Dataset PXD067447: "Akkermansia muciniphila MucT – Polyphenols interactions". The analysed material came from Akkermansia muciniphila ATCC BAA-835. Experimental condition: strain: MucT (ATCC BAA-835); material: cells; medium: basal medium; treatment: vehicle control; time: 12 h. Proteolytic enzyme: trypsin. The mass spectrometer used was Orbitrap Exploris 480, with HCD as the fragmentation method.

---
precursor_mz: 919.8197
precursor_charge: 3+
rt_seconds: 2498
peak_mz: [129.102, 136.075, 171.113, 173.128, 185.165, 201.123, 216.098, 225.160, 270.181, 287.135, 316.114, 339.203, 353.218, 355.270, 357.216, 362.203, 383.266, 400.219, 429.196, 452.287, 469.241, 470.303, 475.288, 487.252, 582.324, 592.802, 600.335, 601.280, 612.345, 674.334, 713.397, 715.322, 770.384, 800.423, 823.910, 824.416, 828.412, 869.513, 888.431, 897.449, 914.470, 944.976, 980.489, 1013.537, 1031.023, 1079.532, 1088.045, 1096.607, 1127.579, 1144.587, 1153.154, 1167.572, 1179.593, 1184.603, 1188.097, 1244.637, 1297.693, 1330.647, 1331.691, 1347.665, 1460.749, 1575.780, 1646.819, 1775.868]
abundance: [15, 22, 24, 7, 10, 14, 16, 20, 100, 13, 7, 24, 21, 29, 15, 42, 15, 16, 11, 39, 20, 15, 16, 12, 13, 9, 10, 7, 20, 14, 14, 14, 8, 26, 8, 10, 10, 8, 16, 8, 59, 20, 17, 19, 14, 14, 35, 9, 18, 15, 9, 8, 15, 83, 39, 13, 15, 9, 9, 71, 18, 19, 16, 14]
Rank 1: LGVISINTAIEADIYGNVNSTHIGGTK (weak); or LGVISINTAIEADLYGNVNSTHIGGTK (weak)
The sequence fits with Ile and with Leu.
Measured neutral mass: 2756.437 Da
Annotation (top candidate): 129.102 -> y1-18 | 136.075 -> imm. Y | 171.113 -> b2 | 173.128 -> int(IS-28) | 201.123 -> int(IS) | 216.098 -> int(NT) | 270.181 -> b3 | 287.135 -> int(NTA) | 316.114 -> int(EAD) | 355.270 -> a4 | 357.216 -> int(GVIS) | 362.203 -> y4 | 383.266 -> b4 | 400.219 -> int(INTA) | 429.196 -> int(IEAD) | 452.287 -> b5-18 | 470.303 -> b5 | 475.288 -> y5 | 592.802 -> y12(2+) | 612.345 -> y6 | 674.334 -> y13(2+) | 713.397 -> y7 | 800.423 -> y8 | 823.910 -> y16(2+) | 824.416 -> y16(2+) isotope | 869.513 -> b9 | 888.431 -> y17(2+) | 897.449 -> y9-17 | 914.470 -> y9 | 944.976 -> y18(2+) | 980.489 -> y19(2+) | 1013.537 -> y10 | 1031.023 -> y20(2+) | 1079.532 -> y21-17(2+) | 1088.045 -> y21(2+) | 1127.579 -> y11 | 1144.587 -> y22(2+) | 1167.572 -> y12-17 | 1179.593 -> y23-17(2+) | 1184.603 -> y12 | 1188.097 -> y23(2+) | 1244.637 -> y24(2+) | 1297.693 -> b13 | 1330.647 -> y13-17 | 1347.665 -> y13 | 1460.749 -> y14 | 1575.780 -> y15 | 1646.819 -> y16 | 1775.868 -> y17